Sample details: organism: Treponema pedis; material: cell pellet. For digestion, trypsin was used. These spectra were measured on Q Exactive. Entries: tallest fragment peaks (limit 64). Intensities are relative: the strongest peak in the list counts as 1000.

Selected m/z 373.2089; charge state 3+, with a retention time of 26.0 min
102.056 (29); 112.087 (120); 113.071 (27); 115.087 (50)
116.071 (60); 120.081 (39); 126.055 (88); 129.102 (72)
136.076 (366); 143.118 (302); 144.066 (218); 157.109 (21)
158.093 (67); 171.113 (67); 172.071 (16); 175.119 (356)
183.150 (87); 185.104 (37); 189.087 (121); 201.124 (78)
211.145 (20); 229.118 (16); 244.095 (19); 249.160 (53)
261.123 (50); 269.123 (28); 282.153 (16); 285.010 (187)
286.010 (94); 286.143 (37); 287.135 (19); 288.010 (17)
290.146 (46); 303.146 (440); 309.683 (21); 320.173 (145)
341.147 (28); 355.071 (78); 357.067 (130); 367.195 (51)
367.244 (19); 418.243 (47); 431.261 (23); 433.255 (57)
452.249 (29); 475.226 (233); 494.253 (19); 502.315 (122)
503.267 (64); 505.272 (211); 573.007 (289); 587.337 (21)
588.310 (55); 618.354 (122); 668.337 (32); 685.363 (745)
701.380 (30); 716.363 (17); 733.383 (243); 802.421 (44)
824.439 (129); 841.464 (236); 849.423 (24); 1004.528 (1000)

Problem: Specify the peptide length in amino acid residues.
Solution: The peptide has 9 residues.

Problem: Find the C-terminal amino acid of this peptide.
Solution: R (arginine).

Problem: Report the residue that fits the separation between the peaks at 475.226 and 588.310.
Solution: The residue mass of leucine or isoleucine (L/I) is 113.084, which matches the gap of 113.084.

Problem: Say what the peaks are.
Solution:
  102.056 imm E
  112.087 imm R-17
  136.076 imm Y
  143.118 internal IG-28
  157.109 y(1)-18
  158.093 y(1)-17
  171.113 internal IG
  172.071 internal GN
  175.119 y(1)
  183.150 internal PI-28
  211.145 internal PI
  244.095 internal NE
  249.160 a(2)
  286.143 y(5)-17^2
  287.135 y(2)-17
  320.173 internal YR
  367.244 internal RPI
  433.255 b(3)
  475.226 y(4)
  494.253 y(8)-17^2
  588.310 y(5)
  668.337 y(6)-17
  685.363 y(6)
  824.439 y(7)-17
  841.464 y(7)
  1004.528 y(8)

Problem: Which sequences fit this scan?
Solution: LYRPIGNER
Confidence: confident
Other candidates: n/a
Likely interfering peptide: DTGIDLSKDR/3 at m/z 373.86, with y(2) 290.146, y(3) 418.243, y(4) 505.272, y(5) 618.354, y(6) 733.383